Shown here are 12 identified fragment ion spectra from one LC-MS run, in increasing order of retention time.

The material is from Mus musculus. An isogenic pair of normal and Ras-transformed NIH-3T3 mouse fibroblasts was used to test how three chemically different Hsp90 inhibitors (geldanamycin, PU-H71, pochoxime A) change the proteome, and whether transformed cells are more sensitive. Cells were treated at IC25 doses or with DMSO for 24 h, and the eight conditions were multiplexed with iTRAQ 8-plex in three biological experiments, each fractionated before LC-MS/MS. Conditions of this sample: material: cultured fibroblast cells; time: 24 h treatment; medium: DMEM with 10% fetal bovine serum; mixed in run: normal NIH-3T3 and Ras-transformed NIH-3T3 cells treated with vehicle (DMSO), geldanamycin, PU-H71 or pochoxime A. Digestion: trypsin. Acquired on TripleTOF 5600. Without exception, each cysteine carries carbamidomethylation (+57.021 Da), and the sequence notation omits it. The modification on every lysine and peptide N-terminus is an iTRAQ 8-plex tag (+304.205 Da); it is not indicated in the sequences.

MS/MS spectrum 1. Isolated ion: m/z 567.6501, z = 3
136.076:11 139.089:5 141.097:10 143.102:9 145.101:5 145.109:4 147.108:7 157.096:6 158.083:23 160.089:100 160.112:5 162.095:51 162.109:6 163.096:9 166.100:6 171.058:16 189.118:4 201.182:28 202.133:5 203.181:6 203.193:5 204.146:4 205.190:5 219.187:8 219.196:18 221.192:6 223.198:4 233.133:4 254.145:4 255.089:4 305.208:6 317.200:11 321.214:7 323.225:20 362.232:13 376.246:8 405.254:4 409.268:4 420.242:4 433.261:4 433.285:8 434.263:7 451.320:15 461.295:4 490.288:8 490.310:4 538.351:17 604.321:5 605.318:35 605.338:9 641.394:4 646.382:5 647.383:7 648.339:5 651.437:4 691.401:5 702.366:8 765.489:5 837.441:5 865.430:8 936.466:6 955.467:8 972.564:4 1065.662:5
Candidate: ANDPYANLSK
Match probability: 0.99
Mass error: -4.1 ppm
Source protein: ATP-binding cassette sub-family F member 1 (Abcf1, Q6P542)
Order not fixed by the main ion series: none
Fragment matches: {"605.32": "b3", "538.35": "y2", "451.32": "y1", "136.08": "immonium Y", "865.43": "b5", "376.25": "b1", "490.29": "b2", "702.37": "b4", "936.47": "b6", "837.44": "a5", "765.49": "y4", "651.44": "y3"}

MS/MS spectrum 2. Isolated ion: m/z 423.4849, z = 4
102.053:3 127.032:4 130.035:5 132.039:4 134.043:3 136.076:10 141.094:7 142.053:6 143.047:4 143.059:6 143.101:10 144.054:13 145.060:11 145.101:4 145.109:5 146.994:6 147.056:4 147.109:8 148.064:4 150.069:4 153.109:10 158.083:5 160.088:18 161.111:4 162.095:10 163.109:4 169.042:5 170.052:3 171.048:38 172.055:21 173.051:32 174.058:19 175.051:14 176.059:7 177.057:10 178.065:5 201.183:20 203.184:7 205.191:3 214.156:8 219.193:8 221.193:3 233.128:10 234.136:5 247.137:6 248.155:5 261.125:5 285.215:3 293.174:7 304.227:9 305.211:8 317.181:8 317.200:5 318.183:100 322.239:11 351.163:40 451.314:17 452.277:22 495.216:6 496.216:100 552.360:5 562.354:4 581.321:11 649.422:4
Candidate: FEPYSNPTK
Match probability: 0.90
Mass error: -4.9 ppm
Source protein: Heterogeneous nuclear ribonucleoprotein M (Hnrnpm, Q9D0E1)
Order not fixed by the main ion series: P3-N6
Fragment matches: {"452.28": "b1", "451.31": "y1", "581.32": "b2", "136.08": "immonium Y", "305.21": "tag ion", "552.36": "y2", "649.42": "y3", "102.05": "immonium E"}

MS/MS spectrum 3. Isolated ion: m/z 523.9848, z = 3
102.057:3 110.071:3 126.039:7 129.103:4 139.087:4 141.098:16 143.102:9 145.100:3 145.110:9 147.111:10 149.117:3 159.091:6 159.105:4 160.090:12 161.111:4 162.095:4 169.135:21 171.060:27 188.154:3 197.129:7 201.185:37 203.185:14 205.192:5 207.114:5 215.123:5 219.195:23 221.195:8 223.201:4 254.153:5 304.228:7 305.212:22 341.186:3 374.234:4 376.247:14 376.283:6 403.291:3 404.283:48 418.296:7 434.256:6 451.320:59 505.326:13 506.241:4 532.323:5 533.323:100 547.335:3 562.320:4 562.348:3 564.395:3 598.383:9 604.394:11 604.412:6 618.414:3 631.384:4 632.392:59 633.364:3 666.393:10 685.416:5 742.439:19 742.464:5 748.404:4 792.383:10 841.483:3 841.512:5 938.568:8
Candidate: VEVPVGSFK
Match probability: 0.99
Mass error: -3.9 ppm
Source protein: Plectin (Plec, Q9QXS1)
Order not fixed by the main ion series: none
Fragment matches: {"533.32": "b2", "632.39": "b3", "451.32": "y1", "404.28": "b1", "305.21": "tag ion", "169.14": "int. VP-CO", "742.44": "y4", "505.33": "a2", "604.39": "a3", "598.38": "y2", "938.57": "y6", "197.13": "int. VP", "376.28": "a1", "841.51": "y5", "685.42": "y3"}

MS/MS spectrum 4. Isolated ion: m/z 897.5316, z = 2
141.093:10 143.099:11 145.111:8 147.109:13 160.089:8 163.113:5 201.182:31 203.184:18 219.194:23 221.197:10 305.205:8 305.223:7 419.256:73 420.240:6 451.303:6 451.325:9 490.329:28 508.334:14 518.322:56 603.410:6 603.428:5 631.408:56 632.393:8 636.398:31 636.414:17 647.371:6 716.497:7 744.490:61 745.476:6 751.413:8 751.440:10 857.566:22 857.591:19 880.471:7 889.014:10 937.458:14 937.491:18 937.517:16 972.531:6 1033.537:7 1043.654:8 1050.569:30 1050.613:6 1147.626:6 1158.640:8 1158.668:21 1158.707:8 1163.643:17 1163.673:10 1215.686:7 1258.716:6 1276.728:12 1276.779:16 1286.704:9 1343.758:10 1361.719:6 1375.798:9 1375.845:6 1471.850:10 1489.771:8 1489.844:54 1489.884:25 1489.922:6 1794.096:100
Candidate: NVLLLGEDGAGK
Match probability: 0.99
Mass error: -1.2 ppm
Source protein: Cytoplasmic dynein 1 light intermediate chain 1 (Dync1li1, Q8R1Q8)
Order not fixed by the main ion series: none
Fragment matches: {"419.26": "b1", "744.49": "b4", "518.32": "b2", "631.41": "b3", "636.40": "y4", "1050.57": "y8", "490.33": "a2", "857.57": "b5", "1158.67": "b8", "937.49": "y7", "1163.64": "y9", "508.33": "y2", "1276.73": "y10", "889.01": "p-NH3++", "1343.76": "b11", "1286.70": "b10", "1375.80": "y11", "451.33": "y1", "751.41": "y5", "1043.65": "b7", "880.47": "y6", "1215.69": "b9", "716.50": "a4", "1033.54": "y8-NH3", "1258.72": "y10-H2O", "603.41": "a3"}

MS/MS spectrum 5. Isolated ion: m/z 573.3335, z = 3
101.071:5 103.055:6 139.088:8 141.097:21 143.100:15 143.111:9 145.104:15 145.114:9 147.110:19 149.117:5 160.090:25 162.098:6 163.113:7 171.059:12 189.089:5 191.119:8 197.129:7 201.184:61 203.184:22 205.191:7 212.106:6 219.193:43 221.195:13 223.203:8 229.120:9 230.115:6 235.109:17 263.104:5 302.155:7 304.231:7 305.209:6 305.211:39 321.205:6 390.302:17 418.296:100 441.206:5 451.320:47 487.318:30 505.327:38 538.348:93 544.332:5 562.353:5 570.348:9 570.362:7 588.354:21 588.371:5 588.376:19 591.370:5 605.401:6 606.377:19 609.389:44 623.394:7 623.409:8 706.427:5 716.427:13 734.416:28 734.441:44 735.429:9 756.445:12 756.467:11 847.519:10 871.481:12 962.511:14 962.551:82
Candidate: ISTQLDFASK
Match probability: 0.99
Mass error: -4.9 ppm
Source protein: Nucleoprotein TPR (Tpr, F6ZDS4)
Order not fixed by the main ion series: none
Fragment matches: {"418.30": "b1", "538.35": "y2", "962.55": "b6", "451.32": "y1", "734.44": "b4", "609.39": "y3", "305.21": "tag ion", "505.33": "b2", "487.32": "b2-H2O", "606.38": "b3", "390.30": "a1", "235.11": "int. DF-CO", "716.43": "b4-H2O", "871.48": "y5", "756.45": "y4", "847.52": "b5", "229.12": "int. LD", "230.12": "int. TQ", "101.07": "immonium Q", "588.37": "b3-H2O", "591.37": "y3-H2O", "263.10": "int. DF"}

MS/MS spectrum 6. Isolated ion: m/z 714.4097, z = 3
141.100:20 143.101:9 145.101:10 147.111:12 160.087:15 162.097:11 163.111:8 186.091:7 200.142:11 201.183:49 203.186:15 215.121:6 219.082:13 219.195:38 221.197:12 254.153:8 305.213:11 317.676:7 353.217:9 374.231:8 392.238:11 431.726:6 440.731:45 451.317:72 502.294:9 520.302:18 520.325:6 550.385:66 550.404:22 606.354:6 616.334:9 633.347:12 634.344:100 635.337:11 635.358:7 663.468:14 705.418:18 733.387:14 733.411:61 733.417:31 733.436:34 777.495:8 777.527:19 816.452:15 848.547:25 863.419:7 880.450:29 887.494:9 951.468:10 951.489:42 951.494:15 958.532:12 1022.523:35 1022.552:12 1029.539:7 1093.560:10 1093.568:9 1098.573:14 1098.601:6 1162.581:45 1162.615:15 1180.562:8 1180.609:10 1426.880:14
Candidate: SQNVM[+15.9949]AAASIANIVK
Match probability: 0.99
Mass error: -2.9 ppm
Source protein: T-complex protein 1 subunit alpha (Tcp1, P11983)
Order not fixed by the main ion series: S1-Q2, S9-I10, A11-N12
Fragment matches: {"634.34": "b3", "451.32": "y1", "550.39": "y2", "1162.58": "b9-H2O", "951.49": "b6", "1022.52": "b7", "733.42": "b4", "880.45": "b5", "848.55": "y5", "705.42": "a4", "520.30": "b2", "816.45": "b5-CH4SO", "663.47": "y3", "305.21": "tag ion", "1093.56": "b8", "616.33": "b3-H2O", "502.29": "b2-H2O", "863.42": "b5-NH3", "606.35": "a3"}

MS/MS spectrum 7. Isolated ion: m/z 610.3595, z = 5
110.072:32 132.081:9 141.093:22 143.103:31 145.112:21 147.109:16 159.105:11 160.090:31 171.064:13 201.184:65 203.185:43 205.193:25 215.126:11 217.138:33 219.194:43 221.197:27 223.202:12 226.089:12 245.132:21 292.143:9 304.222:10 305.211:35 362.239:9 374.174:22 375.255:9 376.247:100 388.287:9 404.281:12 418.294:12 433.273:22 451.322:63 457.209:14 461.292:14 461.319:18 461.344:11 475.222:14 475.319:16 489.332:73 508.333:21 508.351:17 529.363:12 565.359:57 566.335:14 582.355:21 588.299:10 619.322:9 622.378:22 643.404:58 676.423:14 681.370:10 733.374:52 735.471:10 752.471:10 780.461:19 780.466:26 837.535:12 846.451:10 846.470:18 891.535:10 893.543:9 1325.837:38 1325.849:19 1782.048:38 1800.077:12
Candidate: ALPGHLKPFETLLSQNQGGK
Match probability: 0.99
Mass error: -2.8 ppm
Order not fixed by the main ion series: P3-G4, P8-T11, L12-Q17
Fragment matches: {"376.25": "b1", "489.33": "b2", "451.32": "y1", "643.40": "b4", "565.36": "y3", "1782.05": "b11-H2O", "305.21": "tag ion", "110.07": "immonium H", "780.47": "b5", "508.33": "y2", "1325.85": "b7", "1800.08": "b11", "461.34": "a2", "588.30": "int. PFETL", "891.54": "b11-H2O++", "752.47": "a5", "893.54": "b6"}

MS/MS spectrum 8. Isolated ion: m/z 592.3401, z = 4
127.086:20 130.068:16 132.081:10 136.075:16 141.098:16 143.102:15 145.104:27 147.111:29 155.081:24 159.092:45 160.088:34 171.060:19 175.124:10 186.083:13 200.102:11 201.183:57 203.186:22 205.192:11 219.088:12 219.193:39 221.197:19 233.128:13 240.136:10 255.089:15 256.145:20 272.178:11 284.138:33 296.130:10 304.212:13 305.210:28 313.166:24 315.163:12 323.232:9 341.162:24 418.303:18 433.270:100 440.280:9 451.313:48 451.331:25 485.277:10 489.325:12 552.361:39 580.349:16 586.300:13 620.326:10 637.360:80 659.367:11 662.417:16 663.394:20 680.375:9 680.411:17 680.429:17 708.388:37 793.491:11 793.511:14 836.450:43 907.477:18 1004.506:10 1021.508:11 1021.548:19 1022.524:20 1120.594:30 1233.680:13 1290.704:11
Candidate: QFGAQANVIGPWIQTK
Match probability: 0.99
Mass error: -2.3 ppm
Source protein: Alpha-actinin-1 (Actn1, Q7TPR4)
Order not fixed by the main ion series: P11-W12
Fragment matches: {"433.27": "b1", "637.36": "b3", "451.31": "y1", "159.09": "immonium W", "836.45": "b5", "552.36": "y2", "708.39": "b4", "284.14": "int. PW", "1120.59": "b8", "305.21": "tag ion", "341.16": "int. GPW", "155.08": "int. GP", "663.39": "y3-NH3", "127.09": "int. GP-CO", "256.15": "int. PW-CO", "1021.55": "b7", "907.48": "b6", "680.43": "y3", "662.42": "y3-H2O", "580.35": "b2", "793.51": "y4", "1233.68": "b9", "200.10": "int. AQ", "1290.70": "b10", "620.33": "b3-NH3", "1004.51": "b7-NH3"}

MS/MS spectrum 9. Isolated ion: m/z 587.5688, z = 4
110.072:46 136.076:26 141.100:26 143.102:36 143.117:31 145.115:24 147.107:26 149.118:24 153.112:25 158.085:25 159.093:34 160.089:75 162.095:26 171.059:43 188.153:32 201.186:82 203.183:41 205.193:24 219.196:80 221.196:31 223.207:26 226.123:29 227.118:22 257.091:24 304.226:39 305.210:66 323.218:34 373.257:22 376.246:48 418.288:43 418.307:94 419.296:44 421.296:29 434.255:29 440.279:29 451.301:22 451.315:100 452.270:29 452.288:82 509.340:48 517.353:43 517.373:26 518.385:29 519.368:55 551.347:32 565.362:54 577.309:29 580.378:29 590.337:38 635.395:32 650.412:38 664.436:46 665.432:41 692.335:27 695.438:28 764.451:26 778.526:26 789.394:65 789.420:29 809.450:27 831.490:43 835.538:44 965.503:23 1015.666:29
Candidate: FVVNPQIFTAHPDTMLGR
Match probability: 0.90
Mass error: -0.0 ppm
Source protein: BTB/POZ domain-containing protein KCTD20 (Kctd20, Q8CDD8)
Order not fixed by the main ion series: P5-H11, T14-R18
Fragment matches: {"305.21": "tag ion", "789.39": "y7", "110.07": "immonium H", "650.41": "b3", "551.35": "b2", "452.27": "b1", "577.31": "y5", "692.34": "y6", "764.45": "b4"}

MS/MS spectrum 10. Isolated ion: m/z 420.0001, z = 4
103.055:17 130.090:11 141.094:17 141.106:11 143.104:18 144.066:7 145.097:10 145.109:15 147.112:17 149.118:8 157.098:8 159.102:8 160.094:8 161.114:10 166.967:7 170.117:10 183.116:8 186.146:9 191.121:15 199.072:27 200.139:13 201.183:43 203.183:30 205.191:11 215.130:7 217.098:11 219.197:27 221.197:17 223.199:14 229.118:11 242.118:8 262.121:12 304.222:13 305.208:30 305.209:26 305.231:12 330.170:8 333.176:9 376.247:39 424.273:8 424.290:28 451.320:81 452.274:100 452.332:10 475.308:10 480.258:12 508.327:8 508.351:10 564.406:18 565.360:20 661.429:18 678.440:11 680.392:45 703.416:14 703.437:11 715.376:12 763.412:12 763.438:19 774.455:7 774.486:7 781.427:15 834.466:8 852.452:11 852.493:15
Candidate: FLDTAFNLK
Match probability: 0.99
Mass error: -2.7 ppm
Source protein: 2-oxoglutarate dehydrogenase-like, mitochondrial (Ogdhl, E9Q7L0)
Order not fixed by the main ion series: none
Fragment matches: {"452.27": "b1", "451.32": "y1", "680.39": "b3", "424.29": "a1", "305.21": "tag ion", "565.36": "b2", "763.44": "b4-H2O", "661.43": "y3-NH3", "564.41": "y2", "852.49": "b5", "781.43": "b4", "678.44": "y3", "834.47": "b5-H2O"}

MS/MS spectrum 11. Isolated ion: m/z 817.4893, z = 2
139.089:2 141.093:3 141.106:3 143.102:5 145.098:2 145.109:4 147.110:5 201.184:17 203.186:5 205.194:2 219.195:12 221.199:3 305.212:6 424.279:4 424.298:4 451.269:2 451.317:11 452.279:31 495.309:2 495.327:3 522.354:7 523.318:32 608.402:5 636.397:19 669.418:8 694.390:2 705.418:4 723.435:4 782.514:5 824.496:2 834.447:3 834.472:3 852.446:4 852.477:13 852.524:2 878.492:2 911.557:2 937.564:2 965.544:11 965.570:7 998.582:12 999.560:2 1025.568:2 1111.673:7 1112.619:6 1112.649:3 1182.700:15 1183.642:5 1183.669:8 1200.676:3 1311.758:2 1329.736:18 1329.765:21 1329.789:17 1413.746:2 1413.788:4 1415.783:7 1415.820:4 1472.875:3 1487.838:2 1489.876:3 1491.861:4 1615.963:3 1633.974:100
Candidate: FAISELFAK
Match probability: 0.99
Mass error: -3.7 ppm
Source protein: Nucleolin (Ncl, P09405)
Order not fixed by the main ion series: none
Fragment matches: {"1633.97": "p", "523.32": "b2", "452.28": "b1", "636.40": "b3", "1182.70": "y8", "852.48": "b5", "998.58": "y6", "451.32": "y1", "669.42": "y3", "1183.67": "b8", "522.35": "y2", "1111.67": "y7", "965.57": "b6", "1112.62": "b7", "305.21": "tag ion", "782.51": "y4", "608.40": "a3", "723.44": "b4", "424.28": "a1", "705.42": "b4-H2O", "495.33": "a2", "834.47": "b5-H2O", "911.56": "y5", "937.56": "a6"}

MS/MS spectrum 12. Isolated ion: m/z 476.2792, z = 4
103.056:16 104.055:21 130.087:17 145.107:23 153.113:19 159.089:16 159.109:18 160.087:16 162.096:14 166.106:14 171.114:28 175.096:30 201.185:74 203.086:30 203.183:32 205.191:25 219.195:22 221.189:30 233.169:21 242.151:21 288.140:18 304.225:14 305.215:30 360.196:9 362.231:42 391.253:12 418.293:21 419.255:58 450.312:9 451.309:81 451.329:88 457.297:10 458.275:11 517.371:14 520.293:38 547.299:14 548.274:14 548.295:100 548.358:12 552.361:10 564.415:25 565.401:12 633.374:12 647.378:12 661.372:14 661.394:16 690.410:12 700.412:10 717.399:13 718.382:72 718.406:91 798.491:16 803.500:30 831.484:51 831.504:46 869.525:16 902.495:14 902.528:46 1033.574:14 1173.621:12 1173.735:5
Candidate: GGELGLAMASFLK
Match probability: 0.99
Mass error: -1.5 ppm
Order not fixed by the main ion series: S10-L12
Fragment matches: {"548.30": "b3", "718.41": "b5", "451.31": "y1", "419.26": "b2", "831.48": "b6", "902.53": "b7", "362.23": "b1", "520.29": "a3", "104.06": "immonium M", "798.49": "y4", "869.53": "y5", "661.37": "b4", "1033.57": "b8", "1173.62": "b10-H2O", "391.25": "a2", "690.41": "a5"}